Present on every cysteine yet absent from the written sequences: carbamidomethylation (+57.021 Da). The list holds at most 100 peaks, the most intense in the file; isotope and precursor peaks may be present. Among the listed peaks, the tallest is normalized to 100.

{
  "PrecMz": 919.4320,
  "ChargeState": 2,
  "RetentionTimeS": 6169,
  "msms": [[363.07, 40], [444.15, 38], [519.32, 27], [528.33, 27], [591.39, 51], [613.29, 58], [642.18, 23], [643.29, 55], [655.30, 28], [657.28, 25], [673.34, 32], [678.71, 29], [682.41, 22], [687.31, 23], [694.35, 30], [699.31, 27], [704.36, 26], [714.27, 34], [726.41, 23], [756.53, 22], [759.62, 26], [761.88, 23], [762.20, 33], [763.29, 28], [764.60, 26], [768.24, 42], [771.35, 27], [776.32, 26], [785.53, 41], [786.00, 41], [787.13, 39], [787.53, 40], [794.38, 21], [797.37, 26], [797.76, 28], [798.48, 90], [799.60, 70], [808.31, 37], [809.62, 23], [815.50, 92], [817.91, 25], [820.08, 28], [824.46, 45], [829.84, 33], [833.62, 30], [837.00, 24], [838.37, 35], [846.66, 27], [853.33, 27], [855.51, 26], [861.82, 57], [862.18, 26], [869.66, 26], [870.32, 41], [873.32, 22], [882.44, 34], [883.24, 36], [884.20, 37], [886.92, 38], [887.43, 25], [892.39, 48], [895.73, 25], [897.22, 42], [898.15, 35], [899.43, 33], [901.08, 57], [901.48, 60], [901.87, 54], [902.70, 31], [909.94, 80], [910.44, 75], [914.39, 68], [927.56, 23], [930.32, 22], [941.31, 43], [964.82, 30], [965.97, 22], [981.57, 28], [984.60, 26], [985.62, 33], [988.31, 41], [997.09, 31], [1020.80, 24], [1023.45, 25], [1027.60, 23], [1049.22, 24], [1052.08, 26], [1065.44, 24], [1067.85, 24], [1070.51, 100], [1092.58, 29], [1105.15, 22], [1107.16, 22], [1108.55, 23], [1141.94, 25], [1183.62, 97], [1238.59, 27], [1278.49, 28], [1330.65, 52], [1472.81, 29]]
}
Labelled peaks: [(363.07, "y3 +GMR"), (613.29, "y5 +YS"), (714.27, "y6 +T"), (815.50, "y7 +T"), (914.39, "y8 +V"), (1070.51, "y10 +GV"), (1183.62, "y11 +L"), (1330.65, "y12 +F"), (1472.81, "y14 +AA"), (655.30, "b6"), (768.24, "b7 +L"), (1023.45, "b10 +GVV"), (797.37, "y7-H2O or a8"), (910.44, "parent-H2O 2+")]
Best candidate: M[Oxidation]AM[Oxidation]AAFLGVVTTYSGMR [99%]
Modifications: oxidation on M1 and oxidation on M3
Chemical formula: C79H128N20O24S3
Calculated mass: 1836.8572 Da
Bond coverage: 9 of 16
Taxon: Prymnesium parvum
Observed mass: 1836.849 Da
Residues whose order the peaks leave open: M1-M3, G8-V9, Y13-S14, G15-R17

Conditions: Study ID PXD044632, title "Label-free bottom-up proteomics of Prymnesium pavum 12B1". Material from Prymnesium parvum was analysed. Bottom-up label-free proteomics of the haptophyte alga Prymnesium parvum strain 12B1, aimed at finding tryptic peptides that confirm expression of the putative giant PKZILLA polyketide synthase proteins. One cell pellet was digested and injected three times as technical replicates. The sample: strain: 12B1; material: lyophilized cell pellet; extract: tryptic peptides (urea/SDS lysate). Digestion enzyme: trypsin. Fragment spectra were generated by CID and measured on Orbitrap Fusion. Fragment tolerance: 0.5 m/z.